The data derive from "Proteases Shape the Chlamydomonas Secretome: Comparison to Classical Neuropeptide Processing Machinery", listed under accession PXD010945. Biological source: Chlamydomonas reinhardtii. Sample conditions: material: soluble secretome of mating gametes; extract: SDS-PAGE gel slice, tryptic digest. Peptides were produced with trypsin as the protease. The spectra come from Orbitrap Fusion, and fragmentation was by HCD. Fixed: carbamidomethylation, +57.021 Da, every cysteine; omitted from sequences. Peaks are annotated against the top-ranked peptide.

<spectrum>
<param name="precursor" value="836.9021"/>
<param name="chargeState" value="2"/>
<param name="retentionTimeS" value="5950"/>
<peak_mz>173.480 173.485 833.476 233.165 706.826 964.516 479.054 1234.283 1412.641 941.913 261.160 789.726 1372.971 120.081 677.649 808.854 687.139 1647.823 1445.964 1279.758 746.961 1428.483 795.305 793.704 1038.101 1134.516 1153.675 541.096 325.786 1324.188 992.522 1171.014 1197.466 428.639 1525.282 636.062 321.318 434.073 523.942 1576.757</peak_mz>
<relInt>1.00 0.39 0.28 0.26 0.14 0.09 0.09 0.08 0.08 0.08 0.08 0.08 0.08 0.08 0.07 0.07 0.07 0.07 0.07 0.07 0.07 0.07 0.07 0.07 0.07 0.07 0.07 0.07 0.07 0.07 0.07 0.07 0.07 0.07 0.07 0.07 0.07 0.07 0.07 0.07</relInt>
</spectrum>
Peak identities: 833.476 y7 | 964.516 y8 +M | 1412.641 y12 | 706.826 y12^2 | 261.160 b2 +FI | 233.165 a2 | 120.081 immonium F
Matches:
* FIM(ox)DGEMPEYLLAK - 0.60
* anything else - 0.40
Precursor neutral mass: 1671.790 Da